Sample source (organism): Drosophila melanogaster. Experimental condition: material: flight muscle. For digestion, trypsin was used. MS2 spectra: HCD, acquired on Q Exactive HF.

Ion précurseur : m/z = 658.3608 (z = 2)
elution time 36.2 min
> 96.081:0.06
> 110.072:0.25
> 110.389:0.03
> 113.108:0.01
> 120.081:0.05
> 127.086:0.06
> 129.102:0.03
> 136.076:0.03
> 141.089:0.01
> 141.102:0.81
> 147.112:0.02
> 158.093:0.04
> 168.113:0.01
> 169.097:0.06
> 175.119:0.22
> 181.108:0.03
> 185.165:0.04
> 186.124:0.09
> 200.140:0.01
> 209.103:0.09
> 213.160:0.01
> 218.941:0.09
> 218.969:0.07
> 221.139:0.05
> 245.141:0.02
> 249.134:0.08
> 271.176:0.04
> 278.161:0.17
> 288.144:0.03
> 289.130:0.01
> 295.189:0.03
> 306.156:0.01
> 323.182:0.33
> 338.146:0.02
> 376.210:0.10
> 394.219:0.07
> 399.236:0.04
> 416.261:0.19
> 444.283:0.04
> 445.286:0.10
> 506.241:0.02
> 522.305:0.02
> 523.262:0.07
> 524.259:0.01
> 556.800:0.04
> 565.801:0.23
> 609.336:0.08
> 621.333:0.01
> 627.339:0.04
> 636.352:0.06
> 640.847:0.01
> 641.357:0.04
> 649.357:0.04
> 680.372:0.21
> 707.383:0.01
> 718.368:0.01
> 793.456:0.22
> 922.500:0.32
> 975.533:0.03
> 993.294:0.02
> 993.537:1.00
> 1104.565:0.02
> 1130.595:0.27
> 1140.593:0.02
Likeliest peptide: K[+57.0215]HAEIASSFIR [65%]; [+57.0215]-KHAEIASSFIR [20%]
Neutral mass: 1314.707 Da
Ion assignments under the best match: 110.072 imm. H, 120.081 imm. F, 158.093 y1-NH3+, 175.119 y1+, 181.108 internal HA-CO, 209.103 internal HA, 271.176 y2-NH3+, 295.189 a2+, 306.156 b2-NH3+, 323.182 b2+, 338.146 internal HAE, 376.210 b3-H2O+, 394.219 b3+, 506.241 b4-NH3+, 522.305 y4+, 523.262 b4+, 556.800 y10-H2O++, 565.801 y10++, 609.336 y5+, 636.352 b5+, 649.357 precursor-H2O++, 680.372 y6+, 707.383 b6+, 793.456 y7+, 922.500 y8+, 975.533 y9-H2O+, 993.537 y9+, 1130.595 y10+